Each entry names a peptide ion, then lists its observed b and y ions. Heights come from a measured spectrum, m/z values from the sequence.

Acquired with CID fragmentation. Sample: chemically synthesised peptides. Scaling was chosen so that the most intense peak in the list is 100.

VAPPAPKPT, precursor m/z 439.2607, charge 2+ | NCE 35
{171.113, 1} b2
{217.118, 1} y2
{257.155, 1} y5 2+
{268.166, 1} b3
{305.682, 1} y6 2+
{331.205, 1} b7 2+
{345.213, 1} y3
{354.208, 100} y7 2+
{365.218, 1} b4
{379.732, 1} b8 2+
{389.727, 1} y8 2+
{513.303, 1} y5
{533.308, 1} b6
{610.356, 2} y6
{661.403, 1} b7
{707.409, 2} y7
{758.456, 1} b8
{778.446, 1} y8

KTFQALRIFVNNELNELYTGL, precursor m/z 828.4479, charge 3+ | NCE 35
{230.150, 1} b2
{253.142, 1} b4 2+
{290.171, 6} y3
{345.203, 1} b6 2+
{377.218, 1} b3
{423.253, 1} b7 2+
{453.234, 6} y4
{479.795, 1} b8 2+
{505.277, 1} b4
{553.329, 2} b9 2+
{566.318, 2} y5
{576.314, 1} b5
{602.864, 6} b10 2+
{659.885, 3} b11 2+
{689.398, 1} b6
{695.361, 2} y6
{781.428, 4} b13 2+
{809.404, 3} y7
{837.970, 7} b14 2+
{845.499, 1} b7
{894.991, 7} b15 2+
{897.973, 1} y15 2+
{922.488, 1} y8
{954.515, 1} y16 2+
{958.583, 1} b8
{959.513, 25} b16 2+
{990.033, 1} y17 2+
{1016.055, 72} b17 2+
{1051.531, 1} y9
{1054.063, 1} y18 2+
{1097.586, 100} b18 2+
{1105.652, 1} b9
{1127.597, 1} y19 2+
{1148.110, 31} b19 2+
{1165.573, 1} y10
{1176.621, 18} b20 2+
{1178.121, 3} y20 2+
{1204.720, 1} b10
{1279.616, 1} y11
{1318.763, 1} b11
{1378.685, 1} y12
{1432.806, 1} b12
{1525.753, 1} y13
{1561.849, 1} b13
{1638.837, 1} y14

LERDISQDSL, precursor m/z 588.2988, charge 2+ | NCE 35
{219.134, 10} y2
{243.134, 4} b2
{314.177, 2} b5 2+
{334.161, 6} y3
{399.235, 10} b3
{421.722, 4} b7 2+
{462.219, 11} y4
{467.235, 3} y8 2+
{479.235, 17} b8 2+
{514.262, 52} b4
{522.751, 100} b9 2+
{531.757, 9} y9 2+
{549.251, 23} y5
{627.346, 40} b5
{662.336, 5} y6
{714.378, 13} b6
{777.362, 2} y7
{842.437, 31} b7
{933.464, 5} y8
{957.464, 22} b8
{1044.496, 8} b9
{1062.506, 1} y9

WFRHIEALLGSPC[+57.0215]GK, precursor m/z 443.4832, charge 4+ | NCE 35
{147.113, 7} y1
{204.134, 3} y2
{231.112, 12} y4 2+
{274.628, 3} y5 2+
{290.485, 1} b6 3+
{303.139, 5} y6 2+
{314.161, 3} b4 2+
{314.164, 3} b7 3+
{334.155, 1} b2
{351.859, 2} b8 3+
{359.681, 1} y7 2+
{364.165, 8} y3
{370.703, 5} b5 2+
{389.554, 3} b9 3+
{408.561, 5} b10 3+
{435.224, 100} b6 2+
{437.572, 24} b11 3+
{451.742, 1} y9 2+
{461.218, 27} y4
{469.923, 2} b12 3+
{470.743, 35} b7 2+
{479.926, 1} y13 3+
{490.256, 5} b3
{523.266, 3} b13 3+
{527.285, 59} b8 2+
{528.949, 5} y14 3+
{542.273, 10} b14 3+
{548.250, 3} y5
{572.805, 8} y11 2+
{583.827, 11} b9 2+
{605.271, 5} y6
{612.338, 28} b10 2+
{627.315, 42} b4
{641.335, 3} y12 2+
{655.854, 16} b11 2+
{718.355, 1} y7
{719.385, 1} y13 2+
{740.399, 4} b5
{869.442, 1} b6
{940.479, 1} b7
{1053.563, 1} b8

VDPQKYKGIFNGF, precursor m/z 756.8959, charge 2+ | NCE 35
{215.103, 1} b2
{223.108, 1} y2
{312.155, 1} b3
{337.151, 2} y3
{366.190, 1} b6 2+
{430.237, 1} b7 2+
{440.214, 2} b4
{473.245, 3} y8 2+
{484.219, 3} y4
{515.290, 1} b9 2+
{537.293, 2} y9 2+
{568.309, 3} b5
{597.303, 3} y5
{601.322, 2} y10 2+
{649.848, 100} y11 2+
{654.325, 3} y6
{707.362, 8} y12 2+
{731.372, 4} b6
{782.420, 4} y7
{859.467, 6} b7
{916.489, 1} b8
{945.483, 11} y8
{1029.573, 9} b9
{1073.578, 8} y9
{1176.641, 4} b10
{1201.636, 1} y10
{1290.684, 1} b11
{1298.689, 2} y11
{1347.706, 1} b12

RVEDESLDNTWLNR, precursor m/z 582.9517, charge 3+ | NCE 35
{175.119, 6} y1
{193.113, 1} b3 2+
{256.177, 1} b2
{289.162, 32} y2
{294.666, 4} y4 2+
{315.148, 2} b5 2+
{345.190, 6} y5 2+
{358.664, 8} b6 2+
{385.219, 17} b3
{402.212, 100} y6 2+
{402.246, 100} y3
{415.206, 13} b7 2+
{459.725, 10} y7 2+
{472.720, 32} b8 2+
{500.246, 9} b4
{516.267, 2} y8 2+
{529.741, 15} b9 2+
{559.783, 8} y9 2+
{588.325, 19} y4
{624.304, 1} y10 2+
{629.289, 20} b5
{673.305, 60} b11 2+
{689.373, 17} y5
{716.321, 55} b6
{729.847, 50} b12 2+
{746.339, 1} y12 2+
{786.868, 17} b13 2+
{803.416, 15} y6
{829.405, 42} b7
{918.443, 12} y7
{944.432, 36} b8
{1058.475, 15} b9
{1118.559, 1} y9
{1159.523, 8} b10
{1345.602, 1} b11

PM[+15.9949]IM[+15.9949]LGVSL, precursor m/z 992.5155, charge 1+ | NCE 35
{318.202, 2} y3
{358.180, 11} b3
{375.224, 3} y4
{488.308, 2} y5
{505.215, 20} b4
{618.299, 24} b5
{635.343, 11} y6
{675.320, 15} b6
{748.427, 33} y7
{774.389, 84} b7
{861.421, 100} b8
{895.463, 1} y8

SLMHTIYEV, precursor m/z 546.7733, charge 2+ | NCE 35
{201.123, 2} b2
{235.115, 1} b4 2+
{247.129, 9} y2
{332.164, 1} b3
{342.181, 1} b6 2+
{381.195, 1} y6 2+
{410.192, 23} y3
{423.713, 3} b7 2+
{446.715, 1} y7 2+
{469.223, 2} b4
{488.234, 100} b8 2+
{503.257, 1} y8 2+
{523.276, 2} y4
{570.270, 2} b5
{624.324, 1} y5
{683.354, 34} b6
{761.383, 3} y6
{846.418, 43} b7
{892.423, 7} y7
{975.460, 59} b8

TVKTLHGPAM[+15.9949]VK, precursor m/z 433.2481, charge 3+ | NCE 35
{147.113, 1} y1
{197.112, 1} y3 2+
{201.123, 13} b2
{246.181, 1} y2
{272.179, 1} b5 2+
{281.157, 4} y5 2+
{309.668, 11} y6 2+
{329.218, 1} b3
{340.708, 16} b6 2+
{369.219, 7} b7 2+
{378.197, 6} y7 2+
{393.217, 1} y3
{417.745, 1} b8 2+
{453.264, 2} b9 2+
{464.254, 2} y4
{485.263, 10} y9 2+
{526.781, 2} b10 2+
{543.350, 2} b5
{549.310, 100} y10 2+
{561.307, 14} y5
{576.316, 3} b11 2+
{598.845, 4} y11 2+
{618.328, 28} y6
{680.409, 5} b6
{737.430, 1} b7
{755.387, 1} y7
{834.483, 1} b8
{868.471, 1} y8
{905.520, 1} b9
{969.519, 1} y9